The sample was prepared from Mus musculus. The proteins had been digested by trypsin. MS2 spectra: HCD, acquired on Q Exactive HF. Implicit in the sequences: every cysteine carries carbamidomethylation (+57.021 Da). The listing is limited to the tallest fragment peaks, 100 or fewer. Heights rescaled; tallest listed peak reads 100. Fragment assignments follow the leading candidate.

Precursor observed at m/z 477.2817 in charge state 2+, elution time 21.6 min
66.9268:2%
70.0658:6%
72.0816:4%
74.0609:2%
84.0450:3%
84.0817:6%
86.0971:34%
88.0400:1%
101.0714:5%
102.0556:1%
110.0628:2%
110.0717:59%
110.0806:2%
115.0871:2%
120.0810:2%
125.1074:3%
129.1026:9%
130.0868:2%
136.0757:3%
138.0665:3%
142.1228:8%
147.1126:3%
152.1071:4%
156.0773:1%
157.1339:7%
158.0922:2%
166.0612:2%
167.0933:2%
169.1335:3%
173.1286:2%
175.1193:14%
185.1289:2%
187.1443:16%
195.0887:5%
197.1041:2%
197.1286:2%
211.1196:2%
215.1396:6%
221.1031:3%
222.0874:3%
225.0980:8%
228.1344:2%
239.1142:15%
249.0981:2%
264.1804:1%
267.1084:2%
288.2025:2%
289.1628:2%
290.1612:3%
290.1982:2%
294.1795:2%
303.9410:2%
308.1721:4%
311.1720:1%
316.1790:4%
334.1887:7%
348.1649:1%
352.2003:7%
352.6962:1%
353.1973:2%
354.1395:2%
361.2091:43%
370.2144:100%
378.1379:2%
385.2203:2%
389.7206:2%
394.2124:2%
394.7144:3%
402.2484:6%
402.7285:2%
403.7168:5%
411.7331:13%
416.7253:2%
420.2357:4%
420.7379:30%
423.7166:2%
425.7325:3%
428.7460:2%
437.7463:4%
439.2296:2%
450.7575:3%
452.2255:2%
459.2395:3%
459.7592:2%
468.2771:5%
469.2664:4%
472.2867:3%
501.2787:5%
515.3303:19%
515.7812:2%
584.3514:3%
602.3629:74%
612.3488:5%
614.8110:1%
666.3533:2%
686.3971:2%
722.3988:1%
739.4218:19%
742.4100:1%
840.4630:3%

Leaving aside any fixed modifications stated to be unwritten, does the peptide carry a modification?
The answer is no.

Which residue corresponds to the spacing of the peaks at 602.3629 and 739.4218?
The two peaks differ by 137.0589; this matches histidine (H), residue mass 137.0589.

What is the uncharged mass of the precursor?
It comes to 952.549 Da, via (m/z − 1.00728) × 2.

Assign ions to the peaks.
{"175.1193": "y1 +R", "288.2025": "y2 +I", "402.2484": "y3 +N", "515.3303": "y4 +L", "602.3629": "y5 +S", "739.4218": "y6 +H", "370.2144": "y6++", "840.4630": "y7 +T", "420.7379": "y7++", "215.1396": "b2 +LT", "352.2003": "b3 +H", "439.2296": "b4 +S", "666.3533": "b6 +LN", "158.0922": "y1-NH3", "385.2203": "y3-NH3", "584.3514": "y5-H2O", "722.3988": "y6-NH3", "361.2091": "y6-H2O++", "411.7331": "y7-H2O++", "197.1286": "b2-H2O", "334.1887": "b3-H2O", "187.1443": "a2", "468.2771": "p-H2O++", "197.1041": "internal HS-CO", "211.1196": "internal TH-CO", "221.1031": "internal TH-H2O", "225.0980": "internal HS", "228.1344": "internal LN", "239.1142": "internal TH", "452.2255": "internal HSLN", "74.0609": "immonium T", "86.0971": "immonium L/I", "110.0717": "immonium H"}

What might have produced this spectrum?
LTHSLNIR
Reliability: near certain, 99%

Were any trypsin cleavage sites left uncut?
The peptide contains none.

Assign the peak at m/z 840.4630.
m/z 840.4630 = y7; the last 7 residues (THSLNIR), charge 1+.

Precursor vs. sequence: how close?
A theoretical m/z of 477.2800 puts the error at +3.6 ppm.

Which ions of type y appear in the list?
y1, y2, y3, y4, y5, y6 and y7.